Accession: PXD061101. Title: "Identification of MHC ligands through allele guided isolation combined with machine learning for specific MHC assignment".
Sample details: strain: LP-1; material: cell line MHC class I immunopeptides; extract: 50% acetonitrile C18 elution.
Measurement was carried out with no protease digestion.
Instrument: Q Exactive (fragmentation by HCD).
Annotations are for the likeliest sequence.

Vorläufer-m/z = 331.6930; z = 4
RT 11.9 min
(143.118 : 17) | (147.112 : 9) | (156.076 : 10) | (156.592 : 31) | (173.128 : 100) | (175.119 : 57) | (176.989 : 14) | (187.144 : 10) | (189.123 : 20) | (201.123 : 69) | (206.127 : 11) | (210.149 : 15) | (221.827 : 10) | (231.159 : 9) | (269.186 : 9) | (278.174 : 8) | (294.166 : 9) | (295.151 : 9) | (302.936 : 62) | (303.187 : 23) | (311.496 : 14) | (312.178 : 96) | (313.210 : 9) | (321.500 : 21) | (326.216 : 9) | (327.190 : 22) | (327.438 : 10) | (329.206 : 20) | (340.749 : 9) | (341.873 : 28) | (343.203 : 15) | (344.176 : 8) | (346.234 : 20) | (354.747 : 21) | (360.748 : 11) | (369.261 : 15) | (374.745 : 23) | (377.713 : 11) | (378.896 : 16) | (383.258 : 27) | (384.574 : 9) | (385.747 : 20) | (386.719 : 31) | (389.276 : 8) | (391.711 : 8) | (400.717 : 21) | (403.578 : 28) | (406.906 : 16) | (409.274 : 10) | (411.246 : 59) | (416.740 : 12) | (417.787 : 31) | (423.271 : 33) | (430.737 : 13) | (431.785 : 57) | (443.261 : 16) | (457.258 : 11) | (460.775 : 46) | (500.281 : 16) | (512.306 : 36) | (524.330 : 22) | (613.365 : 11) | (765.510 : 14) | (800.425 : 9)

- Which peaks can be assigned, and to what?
  - y1, 175.119
- y2, 312.178
- y2^2, 156.592
- y3, 411.246
- y3^2, 206.127
- y4, 524.330
- y8^2, 512.306
- y8^3, 341.873
- y9^3, 384.574
- y10^3, 403.578
- y10^4, 302.936
- b6^2, 344.176
- b7, 800.425
- b7^2, 400.717
- b8^2, 457.258
- y2-H2O, 294.166
- y2-NH3, 295.151
- b7-H2O^2, 391.711
- prec-H2O^4, 327.190
- prec-NH3^4, 327.438
- internal-ERTL, 500.281
- y10^4 13C, 303.187

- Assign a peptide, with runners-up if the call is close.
  DGKERTLLVHR (99%)